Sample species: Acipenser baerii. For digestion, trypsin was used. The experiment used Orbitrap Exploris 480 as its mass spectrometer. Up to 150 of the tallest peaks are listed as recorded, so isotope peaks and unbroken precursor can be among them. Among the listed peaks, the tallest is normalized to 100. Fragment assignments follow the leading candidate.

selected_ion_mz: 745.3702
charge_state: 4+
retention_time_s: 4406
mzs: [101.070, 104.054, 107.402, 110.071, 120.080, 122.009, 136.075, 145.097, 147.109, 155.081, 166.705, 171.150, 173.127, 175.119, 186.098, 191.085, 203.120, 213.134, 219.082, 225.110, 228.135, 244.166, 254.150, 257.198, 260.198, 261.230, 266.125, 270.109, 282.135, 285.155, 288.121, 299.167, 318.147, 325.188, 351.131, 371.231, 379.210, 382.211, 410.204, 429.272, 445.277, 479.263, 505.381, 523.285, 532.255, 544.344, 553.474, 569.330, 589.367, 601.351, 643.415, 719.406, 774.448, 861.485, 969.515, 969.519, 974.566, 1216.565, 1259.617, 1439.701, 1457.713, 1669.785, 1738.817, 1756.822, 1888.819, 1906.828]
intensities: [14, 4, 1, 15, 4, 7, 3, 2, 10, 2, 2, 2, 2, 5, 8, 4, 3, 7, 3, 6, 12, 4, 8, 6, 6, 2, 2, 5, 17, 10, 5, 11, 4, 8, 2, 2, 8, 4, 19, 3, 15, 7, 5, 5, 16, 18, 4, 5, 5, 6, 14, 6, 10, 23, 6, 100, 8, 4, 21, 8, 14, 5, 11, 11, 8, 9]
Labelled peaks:
mz,ion
861.485,y8
1259.617,b11
544.344,y5
110.071,imm H
445.277,y4
101.070,imm Q
1457.713,b13
643.415,y6
1756.822,b16
1738.817,b16-18
774.448,y7
285.155,VGQ internal
1439.701,b13-18
974.566,y9
1888.819,b17-17
379.210,b3
225.110,b4-17^2
260.198,y2
1669.785,b15
104.054,imm M
318.147,SMV internal
371.231,y3-17
Peptide: IQHSITAQDHQPTPDSC(+45.99)VISMVVGQLK [highly likely]
PTMs: methylthio (MMTS) blocking on C17; Molecular formula: C126H208N36O41S3; Calculated monoisotopic mass: 2977.4460 Da; Precursor error: +1.9 ppm; Explained intensity: 41%; Bonds covered: 12 of 26; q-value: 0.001; Order not fixed by the main ion series: I1-H3, S4-Q11, P12-T13, P14-D15, C17-V18, G24-Q25, L26-K27